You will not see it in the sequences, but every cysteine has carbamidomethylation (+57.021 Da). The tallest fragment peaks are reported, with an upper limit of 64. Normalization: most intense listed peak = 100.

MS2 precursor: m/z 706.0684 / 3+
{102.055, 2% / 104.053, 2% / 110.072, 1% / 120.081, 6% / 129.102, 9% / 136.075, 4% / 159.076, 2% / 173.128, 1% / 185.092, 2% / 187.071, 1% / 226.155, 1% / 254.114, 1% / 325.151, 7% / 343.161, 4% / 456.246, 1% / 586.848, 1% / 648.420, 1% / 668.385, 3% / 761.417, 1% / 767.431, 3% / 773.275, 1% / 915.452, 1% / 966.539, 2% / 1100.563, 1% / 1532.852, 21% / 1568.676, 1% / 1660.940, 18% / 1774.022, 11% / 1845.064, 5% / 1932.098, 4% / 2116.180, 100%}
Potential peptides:
* [Acetyl]-AASAIKGLSALRSSTGRPIAF, 90%
Modifications: acetylation on the N-terminus
Mass error: +1.6 ppm
Bonds covered: 7 of 20
From protein: SRA stem-loop-interacting RNA-binding protein, mitochondrial (Slirp, Q9D8T7)
Organism: Mus musculus
Neutral mass: 2115.183 Da
Marked peaks:
{102.055, 2% <n/a> / 104.053, 2% <n/a> / 110.072, 1% <n/a> / 120.081, 6% <immonium F> / 129.102, 9% <n/a> / 136.075, 4% <n/a> / 159.076, 2% <n/a> / 173.128, 1% <n/a> / 185.092, 2% <b2> / 187.071, 1% <n/a> / 226.155, 1% <n/a> / 254.114, 1% <b3-H2O> / 325.151, 7% <b4-H2O> / 343.161, 4% <b4> / 456.246, 1% <b5> / 586.848, 1% <n/a> / 648.420, 1% <n/a> / 668.385, 3% <y20+++> / 761.417, 1% <y7> / 767.431, 3% <n/a> / 773.275, 1% <n/a> / 915.452, 1% <n/a> / 966.539, 2% <y19++> / 1100.563, 1% <n/a> / 1532.852, 21% <y15> / 1568.676, 1% <n/a> / 1660.940, 18% <y16> / 1774.022, 11% <y17> / 1845.064, 5% <y18> / 1932.098, 4% <y19> / 2116.180, 100% <parent>}

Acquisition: Sample source (organism): Mus musculus. Enzyme field: none; sample not digested. Mass spectrometer used: Q Exactive.